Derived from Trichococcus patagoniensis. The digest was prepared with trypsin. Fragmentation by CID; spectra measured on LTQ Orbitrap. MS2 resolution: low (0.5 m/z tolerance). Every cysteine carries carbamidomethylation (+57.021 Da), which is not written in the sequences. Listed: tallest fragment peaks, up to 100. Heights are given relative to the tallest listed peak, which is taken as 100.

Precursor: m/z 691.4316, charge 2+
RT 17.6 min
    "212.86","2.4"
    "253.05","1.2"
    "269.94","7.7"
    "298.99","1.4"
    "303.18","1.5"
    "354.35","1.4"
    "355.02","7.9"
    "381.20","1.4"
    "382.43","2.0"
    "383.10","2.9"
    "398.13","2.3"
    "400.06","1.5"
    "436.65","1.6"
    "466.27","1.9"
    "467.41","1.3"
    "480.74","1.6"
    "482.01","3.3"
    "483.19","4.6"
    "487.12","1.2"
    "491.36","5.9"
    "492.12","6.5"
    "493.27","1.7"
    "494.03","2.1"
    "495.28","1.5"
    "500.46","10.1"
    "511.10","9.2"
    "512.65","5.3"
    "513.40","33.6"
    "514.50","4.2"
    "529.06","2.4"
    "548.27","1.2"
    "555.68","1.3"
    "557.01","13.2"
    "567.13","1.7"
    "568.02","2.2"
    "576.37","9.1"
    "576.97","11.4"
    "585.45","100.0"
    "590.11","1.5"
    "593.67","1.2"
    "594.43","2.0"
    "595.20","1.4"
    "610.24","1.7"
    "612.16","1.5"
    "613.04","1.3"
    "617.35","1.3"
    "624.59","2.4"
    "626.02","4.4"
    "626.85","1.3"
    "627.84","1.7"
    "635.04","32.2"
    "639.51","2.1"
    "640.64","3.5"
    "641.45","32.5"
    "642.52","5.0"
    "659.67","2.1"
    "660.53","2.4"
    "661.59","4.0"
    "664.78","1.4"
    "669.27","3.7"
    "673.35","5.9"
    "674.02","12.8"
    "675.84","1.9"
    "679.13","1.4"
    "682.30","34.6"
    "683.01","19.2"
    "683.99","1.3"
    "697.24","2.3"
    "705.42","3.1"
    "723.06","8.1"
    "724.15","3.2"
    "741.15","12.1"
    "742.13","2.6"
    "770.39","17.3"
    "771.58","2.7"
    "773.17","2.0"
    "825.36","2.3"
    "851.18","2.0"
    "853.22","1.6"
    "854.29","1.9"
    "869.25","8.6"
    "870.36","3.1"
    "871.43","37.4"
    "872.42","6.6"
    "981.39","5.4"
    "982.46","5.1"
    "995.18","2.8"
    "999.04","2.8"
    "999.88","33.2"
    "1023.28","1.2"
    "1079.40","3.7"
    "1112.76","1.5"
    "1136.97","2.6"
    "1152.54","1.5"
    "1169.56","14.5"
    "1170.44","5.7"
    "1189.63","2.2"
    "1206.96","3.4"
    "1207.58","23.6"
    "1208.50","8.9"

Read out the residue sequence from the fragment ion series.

Precursor m/z 691.4316 at 2+ works out to 1380.849 Da neutral mass.

y ions in order from the C-terminus, measured from water plus a proton (19.018):
y? 513.40: +494.38 = an unassigned stretch
y? 641.45: +128.05 = K/Q
y? 770.39: +128.94 = E
y? 871.43: +101.04 = T
y? 1169.56: +298.13 = an unassigned stretch
Whole peptide (MH+) minus the last y ion: 212.30 = perhaps D + P, or L/I + V (order unknown)

Reading the b ions from the N-terminus, with a proton (1.007) as the start:
b2 212.86: +211.85 = perhaps D + P, or L/I + V (order unknown)
b3 269.94: +57.08 = G
b4 383.10: +113.16 = L/I
b5 511.10: +128.00 = K/Q
b7 741.15: +230.05 = perhaps D + D, or E + T, or M + V (order unknown)
b8 869.25: +128.10 = K/Q
b10 1079.40: +210.15 = perhaps L/I + P (order unknown)
b11 1207.58: +128.18 = K/Q
Gap between the last b ion and the whole peptide (MH+, less water): 156.27 = R

From these steps alone: [gap 211.85]GL(K/Q)TE(K/Q)[gap 210.15](K/Q)R. Read L as L or I.

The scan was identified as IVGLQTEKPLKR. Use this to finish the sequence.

- IV: calculated 212.152, observed 211.85
- PL: calculated 210.137, observed 210.15
The peptide's calculated mass is 1380.845 Da.

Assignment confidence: confident
Peak labels: 212.86 -> b(2); 269.94 -> b(3); 355.02 -> a(4); 383.10 -> b(4); 398.13 -> y(3)-H2O; 483.19 -> a(5); 494.03 -> b(5)-NH3; 500.46 -> y(8) 2+; 511.10 -> b(5); 513.40 -> y(4); 514.50 -> y(4) M+1; 557.01 -> y(9) 2+; 576.37 -> y(10)-H2O 2+; 585.45 -> y(10) 2+; 635.04 -> y(11) 2+; 641.45 -> y(5); 642.52 -> y(5) M+1; 682.30 -> parent-H2O 2+; 741.15 -> b(7); 742.13 -> b(7) M+1; 770.39 -> y(6); 771.58 -> y(6) M+1; 869.25 -> b(8); 870.36 -> b(8) M+1; 871.43 -> y(7); 872.42 -> y(7) M+1; 981.39 -> y(8)-H2O; 1079.40 -> b(10); 1169.56 -> y(10); 1170.44 -> y(10) M+1; 1189.63 -> b(11)-H2O; 1207.58 -> b(11); 1208.50 -> b(11) M+1